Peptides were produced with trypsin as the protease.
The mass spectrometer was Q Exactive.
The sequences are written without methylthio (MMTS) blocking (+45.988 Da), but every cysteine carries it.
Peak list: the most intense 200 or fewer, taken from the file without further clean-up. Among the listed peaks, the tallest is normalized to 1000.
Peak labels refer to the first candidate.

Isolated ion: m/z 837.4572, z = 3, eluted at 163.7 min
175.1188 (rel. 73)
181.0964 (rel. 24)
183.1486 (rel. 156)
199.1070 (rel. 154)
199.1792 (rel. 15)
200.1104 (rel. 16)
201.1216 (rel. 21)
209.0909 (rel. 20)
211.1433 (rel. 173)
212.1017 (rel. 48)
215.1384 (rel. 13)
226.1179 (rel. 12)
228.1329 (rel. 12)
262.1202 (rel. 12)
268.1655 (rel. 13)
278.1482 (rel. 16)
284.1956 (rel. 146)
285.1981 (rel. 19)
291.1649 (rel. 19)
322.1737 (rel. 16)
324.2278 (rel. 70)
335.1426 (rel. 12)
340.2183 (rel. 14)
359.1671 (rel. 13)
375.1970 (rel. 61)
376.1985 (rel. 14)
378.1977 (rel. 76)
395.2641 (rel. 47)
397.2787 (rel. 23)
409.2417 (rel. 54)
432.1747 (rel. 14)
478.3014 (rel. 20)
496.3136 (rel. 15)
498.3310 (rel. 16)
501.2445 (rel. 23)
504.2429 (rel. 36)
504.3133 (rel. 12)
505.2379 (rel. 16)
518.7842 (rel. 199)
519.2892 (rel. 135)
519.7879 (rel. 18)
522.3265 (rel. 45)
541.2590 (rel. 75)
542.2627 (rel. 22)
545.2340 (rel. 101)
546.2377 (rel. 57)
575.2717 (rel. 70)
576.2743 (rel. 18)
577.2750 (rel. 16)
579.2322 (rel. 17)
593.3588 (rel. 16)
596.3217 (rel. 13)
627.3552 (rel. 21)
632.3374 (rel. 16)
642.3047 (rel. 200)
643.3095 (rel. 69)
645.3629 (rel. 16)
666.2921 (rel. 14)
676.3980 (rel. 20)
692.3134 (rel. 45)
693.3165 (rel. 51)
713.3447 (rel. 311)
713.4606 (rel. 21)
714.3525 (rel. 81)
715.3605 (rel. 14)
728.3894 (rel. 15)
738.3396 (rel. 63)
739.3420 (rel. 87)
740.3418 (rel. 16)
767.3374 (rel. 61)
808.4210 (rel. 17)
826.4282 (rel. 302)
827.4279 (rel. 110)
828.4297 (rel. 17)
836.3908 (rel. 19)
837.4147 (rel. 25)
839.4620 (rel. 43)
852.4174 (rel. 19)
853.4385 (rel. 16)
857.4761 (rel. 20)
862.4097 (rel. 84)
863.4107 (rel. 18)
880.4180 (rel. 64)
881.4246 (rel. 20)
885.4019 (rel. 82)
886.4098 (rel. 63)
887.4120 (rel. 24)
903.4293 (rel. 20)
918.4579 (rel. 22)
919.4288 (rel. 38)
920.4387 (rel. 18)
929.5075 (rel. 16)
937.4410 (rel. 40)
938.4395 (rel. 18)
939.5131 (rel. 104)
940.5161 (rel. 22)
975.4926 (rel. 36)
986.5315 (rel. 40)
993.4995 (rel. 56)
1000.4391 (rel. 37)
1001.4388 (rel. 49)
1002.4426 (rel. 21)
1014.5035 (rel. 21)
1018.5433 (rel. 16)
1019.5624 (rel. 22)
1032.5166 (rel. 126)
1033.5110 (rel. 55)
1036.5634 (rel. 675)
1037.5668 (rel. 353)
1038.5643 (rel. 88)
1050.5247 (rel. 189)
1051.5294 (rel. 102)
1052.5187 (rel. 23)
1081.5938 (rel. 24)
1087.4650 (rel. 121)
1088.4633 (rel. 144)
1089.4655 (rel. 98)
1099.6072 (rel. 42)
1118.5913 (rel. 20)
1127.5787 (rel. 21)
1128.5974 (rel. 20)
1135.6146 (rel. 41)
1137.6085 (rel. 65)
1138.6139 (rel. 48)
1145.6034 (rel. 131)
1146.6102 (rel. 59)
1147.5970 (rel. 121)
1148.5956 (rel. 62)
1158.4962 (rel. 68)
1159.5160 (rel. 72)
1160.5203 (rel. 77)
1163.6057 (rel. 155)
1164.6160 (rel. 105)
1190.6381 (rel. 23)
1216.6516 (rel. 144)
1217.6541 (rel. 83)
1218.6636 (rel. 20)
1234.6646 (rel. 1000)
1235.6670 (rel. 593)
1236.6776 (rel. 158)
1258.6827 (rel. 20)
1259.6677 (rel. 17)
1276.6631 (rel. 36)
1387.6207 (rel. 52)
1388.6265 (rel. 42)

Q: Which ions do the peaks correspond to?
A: 291.1649 (y3 +GSK), 378.1977 (y4 +S), 541.2590 (y5 +Y), 642.3047 (y6 +T), 713.3447 (y7 +A), 826.4282 (y8 +L), 939.5131 (y9 +L), 1036.5634 (y10 +P), 518.7842 (y10^2), 1137.6085 (y11 +T), 1234.6646 (y12 +P), 284.1956 (b3 +GLI), 397.2787 (b4 +L), 498.3310 (b5 +T), 645.3629 (b6 +M[+15.9949]), 993.4995 (b10), 1050.5247 (b11 +G), 1163.6057 (b12 +L), 808.4210 (y8-18), 1018.5433 (y10-18), 1216.6516 (y12-18), 627.3552 (b6-18), 929.5075 (b10-64), 975.4926 (b10-18), 986.5315 (b11-64), 1032.5166 (b11-18), 1099.6072 (b12-64), 1145.6034 (b12-18), 1258.6827 (b13-18), 1135.6146 (a12), 181.0964 (internal PT-18), 183.1486 (internal IP-28), 199.1070 (internal PT), 211.1433 (internal IP), 215.1384 (internal LT), 228.1329 (internal GGL), 324.2278 (internal LIP), 395.2641 (internal PLLA), 409.2417 (internal IPTP), 496.3136 (internal PLLAT), 522.3265 (internal PTPLL), 593.3588 (internal PTPLLA), 200.1104 (internal PT isotope), 285.1981 (b3 isotope), 519.2892 (y10^2 isotope), 519.7879 (y10^2 2nd isotope), 542.2627 (y5 isotope), 643.3095 (y6 isotope), 714.3525 (y7 isotope), 715.3605 (y7 2nd isotope), 827.4279 (y8 isotope), 828.4297 (y8 2nd isotope), 940.5161 (y9 isotope), 1033.5110 (b11-18 isotope), 1037.5668 (y10 isotope), 1038.5643 (y10 2nd isotope), 1051.5294 (b11 isotope), 1138.6139 (y11 isotope), 1146.6102 (b12-18 isotope), 1164.6160 (b12 isotope), 1217.6541 (y12-18 isotope), 1218.6636 (y12-18 2nd isotope), 1235.6670 (y12 isotope), 1236.6776 (y12 2nd isotope)

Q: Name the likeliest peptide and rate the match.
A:
- GLILTM[+15.9949]GSFGGLIPTPLLATYSGSK (99%)
Likely also present: ISSQEFPNFADLASDFYAEAER, charge 3, m/z 836.38; its peaks: 175.1188 (y1), 201.1216 (b2), 375.1970 (y3), 504.2429 (y4), 575.2717 (y5), 738.3396 (y6), 885.4019 (y7), 1000.4391 (y8), 1087.4650 (y9), 1158.4962 (y10)